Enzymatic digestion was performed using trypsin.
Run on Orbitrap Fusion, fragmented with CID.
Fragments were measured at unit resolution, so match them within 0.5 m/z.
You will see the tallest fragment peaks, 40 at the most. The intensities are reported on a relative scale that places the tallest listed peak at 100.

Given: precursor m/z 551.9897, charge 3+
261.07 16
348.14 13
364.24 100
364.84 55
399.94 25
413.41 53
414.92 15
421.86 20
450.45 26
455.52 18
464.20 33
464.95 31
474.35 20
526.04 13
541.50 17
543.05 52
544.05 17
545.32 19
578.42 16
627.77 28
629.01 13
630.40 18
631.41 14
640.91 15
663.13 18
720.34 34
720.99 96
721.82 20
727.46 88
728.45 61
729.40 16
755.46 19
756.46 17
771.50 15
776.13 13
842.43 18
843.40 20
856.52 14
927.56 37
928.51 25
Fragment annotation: 364.24: y(6)(2+), 399.94: y(7)(2+), 455.52: b(9)-18(2+), 464.20: b(9)(2+), 474.35: y(3), 541.50: b(11)(2+), 627.77: y(11)(2+), 630.40: y(5), 663.13: y(12)(2+), 720.34: y(13)(2+), 727.46: y(6), 856.52: b(8), 927.56: b(9), 928.51: b(9)+i
Possible peptides:
* LTDAVEKVAPGVIWR (0.99)
Modifications: none; Calculated mass: 1652.9250 Da; Precursor mass error: +13.5 ppm; Backbone bonds with an ion: 8 of 14; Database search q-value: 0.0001